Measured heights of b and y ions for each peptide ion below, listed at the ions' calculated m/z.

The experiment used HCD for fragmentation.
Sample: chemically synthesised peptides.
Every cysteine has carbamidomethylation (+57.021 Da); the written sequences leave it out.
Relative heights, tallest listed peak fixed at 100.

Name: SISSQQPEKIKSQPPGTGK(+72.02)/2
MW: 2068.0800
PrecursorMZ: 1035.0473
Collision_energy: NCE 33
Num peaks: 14
201.123 7 b(2)
276.155 32 y(2)
377.203 45 y(3)
434.225 90 y(4)
542.803 4 y(10) 2+
613.841 30 b(11) 2+
843.421 41 y(8)
971.516 4 y(9)
1084.600 9 y(10)
1226.674 100 b(11)
1635.870 23 b(15)
1692.891 10 b(16)
1694.907 5 y(15)
1793.939 5 b(17)

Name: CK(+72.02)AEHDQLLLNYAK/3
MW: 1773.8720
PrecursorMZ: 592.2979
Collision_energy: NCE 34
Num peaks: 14
147.113 56 y(1)
218.150 49 y(2)
361.216 3 y(6) 2+
381.213 40 y(3)
495.256 54 y(4)
607.830 29 y(10) 2+
608.340 100 y(5)
707.870 31 y(12) 2+
721.424 76 y(6)
807.928 17 y(13) 2+
834.508 37 y(7)
962.567 12 y(8)
1077.594 26 y(9)
1214.653 4 y(10)

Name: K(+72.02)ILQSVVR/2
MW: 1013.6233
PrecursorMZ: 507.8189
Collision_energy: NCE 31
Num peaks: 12
175.119 38 y(1)
274.187 5 y(2)
314.207 18 b(2)
371.229 1 b(6) 2+
373.256 3 y(3)
427.292 3 b(3)
460.288 13 y(4)
555.350 2 b(4)
588.346 18 y(5)
642.382 3 b(5)
701.430 100 y(6)
814.515 16 y(7)

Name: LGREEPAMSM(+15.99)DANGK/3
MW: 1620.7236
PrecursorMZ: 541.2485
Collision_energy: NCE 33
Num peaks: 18
147.113 36 y(1)
204.134 13 y(2)
318.177 16 y(3)
341.680 34 b(6) 2+
369.658 4 y(7) 2+
377.198 21 b(7) 2+
389.214 15 y(4)
442.718 4 b(8) 2+
456.257 6 b(4)
504.241 40 y(5)
585.299 64 b(5)
651.277 17 y(6)
682.352 5 b(6)
738.309 51 y(7)
738.316 51 b(14) 2+
753.389 100 b(7)
869.349 15 y(8)
884.429 17 b(8)

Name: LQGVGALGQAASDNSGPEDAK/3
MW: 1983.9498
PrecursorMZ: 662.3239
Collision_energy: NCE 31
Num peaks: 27
147.113 100 y(1)
218.150 25 y(2)
242.150 85 b(2)
299.171 32 b(3)
308.650 5 y(6) 2+
333.177 25 y(3)
352.167 6 y(7) 2+
398.240 33 b(4)
510.217 11 y(10) 2+
526.298 26 b(6)
545.736 9 y(11) 2+
559.272 26 y(5)
616.294 47 y(6)
639.382 24 b(7)
703.326 32 y(7)
817.369 10 y(8)
824.462 21 b(9)
872.411 9 y(19) 2+
895.500 16 b(10)
932.396 25 y(9)
936.440 17 y(20) 2+
966.537 10 b(11)
1019.428 49 y(10)
1090.465 33 y(11)
1161.502 9 y(12)
1168.596 3 b(13)
1346.582 10 y(14)